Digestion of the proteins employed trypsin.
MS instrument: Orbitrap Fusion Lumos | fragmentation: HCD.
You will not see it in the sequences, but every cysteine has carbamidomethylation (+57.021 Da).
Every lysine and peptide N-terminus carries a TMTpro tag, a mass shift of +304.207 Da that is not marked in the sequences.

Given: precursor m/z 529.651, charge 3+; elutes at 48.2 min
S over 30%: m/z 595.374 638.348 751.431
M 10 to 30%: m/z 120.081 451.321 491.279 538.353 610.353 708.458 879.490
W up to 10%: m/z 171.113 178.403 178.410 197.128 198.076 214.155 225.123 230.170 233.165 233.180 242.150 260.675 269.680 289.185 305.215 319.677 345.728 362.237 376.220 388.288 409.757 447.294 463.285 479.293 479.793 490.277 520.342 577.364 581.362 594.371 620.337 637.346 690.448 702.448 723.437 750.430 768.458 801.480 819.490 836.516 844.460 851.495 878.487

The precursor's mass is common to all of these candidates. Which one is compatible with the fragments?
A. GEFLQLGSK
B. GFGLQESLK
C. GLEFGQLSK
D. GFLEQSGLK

A

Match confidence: very strong, 99%
Labelled peaks: 120.081 [F immonium], 171.113 [internal LG], 214.155 [internal LQ-CO], 242.150 [internal LQ], 260.675 [y2-H2O++], 269.680 [y2++], 289.185 [y3-H2O++], 305.215 [whole tag], 345.728 [y4-H2O++], 362.237 [b1], 409.757 [y5-H2O++], 451.321 [y1], 463.285 [a2], 491.279 [b2], 520.342 [y2-H2O], 538.353 [y2], 577.364 [y3-H2O], 595.374 [y3], 610.353 [a3], 620.337 [b3-H2O], 638.348 [b3], 690.448 [y4-H2O], 708.458 [y4], 723.437 [a4], 751.431 [b4], 819.490 [y5-NH3], 836.516 [y5], 851.495 [a5], 879.490 [b5]